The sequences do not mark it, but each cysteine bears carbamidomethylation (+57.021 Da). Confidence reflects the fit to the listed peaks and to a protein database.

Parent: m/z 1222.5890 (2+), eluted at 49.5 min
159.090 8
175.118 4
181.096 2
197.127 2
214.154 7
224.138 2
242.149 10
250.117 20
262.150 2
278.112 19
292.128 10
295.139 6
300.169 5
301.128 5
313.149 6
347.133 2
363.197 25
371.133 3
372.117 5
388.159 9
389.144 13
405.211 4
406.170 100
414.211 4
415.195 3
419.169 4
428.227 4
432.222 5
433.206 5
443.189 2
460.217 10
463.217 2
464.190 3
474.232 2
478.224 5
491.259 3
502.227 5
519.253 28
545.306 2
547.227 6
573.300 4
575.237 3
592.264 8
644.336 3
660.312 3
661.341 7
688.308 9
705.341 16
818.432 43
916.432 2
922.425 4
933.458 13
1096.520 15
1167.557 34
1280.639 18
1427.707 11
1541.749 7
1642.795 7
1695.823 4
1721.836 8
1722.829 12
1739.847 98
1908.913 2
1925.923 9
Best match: NYQLWPTNFIAYDILNDTSR, probability 99%
Modified residues: none
Monoisotopic mass: 2443.1808 Da
Precursor error: -7.1 ppm
Share of listed intensity explained: 87%
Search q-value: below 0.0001
Protein match: Phospholipid/glycerol acyltransferase (Fjoh_1279, A5FKF1)
Neutral mass: 2443.163 Da
Stretches of unproven order: N1-Y2, W5-P6
Fragment assignments: 159.090 = imm. W, 175.118 = y1+, 214.154 = internal QL-CO, 242.149 = internal QL, 250.117 = a2+, 262.150 = y2+, 278.112 = b2+, 292.128 = internal YQ, 295.139 = internal PTN-H2O, 300.169 = internal LW, 313.149 = internal PTN, 363.197 = y3+, 388.159 = b3-H2O+, 389.144 = b3-NH3+, 405.211 = internal YQL, 406.170 = b3+, 428.227 = internal QLW, 460.217 = y4-H2O+, 463.217 = internal IAYD, 478.224 = y4+, 491.259 = a4+, 502.227 = b4-NH3+, 519.253 = b4+, 573.300 = internal PTNFI, 575.237 = y5-NH3+, 592.264 = y5+, 644.336 = internal PTNFIA, 688.308 = b5-NH3+, 818.432 = y7+, 916.432 = y8-NH3+, 933.458 = y8+, 1096.520 = y9+, 1167.557 = y10+, 1280.639 = y11+, 1427.707 = y12+, 1541.749 = y13+, 1642.795 = y14+, 1721.836 = b14-H2O+, 1722.829 = b14-H2O+ isotope, 1739.847 = b14+, 1908.913 = y16-NH3+, 1925.923 = y16+

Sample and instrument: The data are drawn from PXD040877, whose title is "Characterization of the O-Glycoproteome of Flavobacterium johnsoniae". Sample source (organism): Flavobacterium johnsoniae UW101. Experimental condition: strain: UW101; material: soluble fraction; extract: SDS-PAGE gel bands, trypsin digest. Digestion: trypsin. Measurements were performed with Orbitrap Fusion Lumos as the instrument.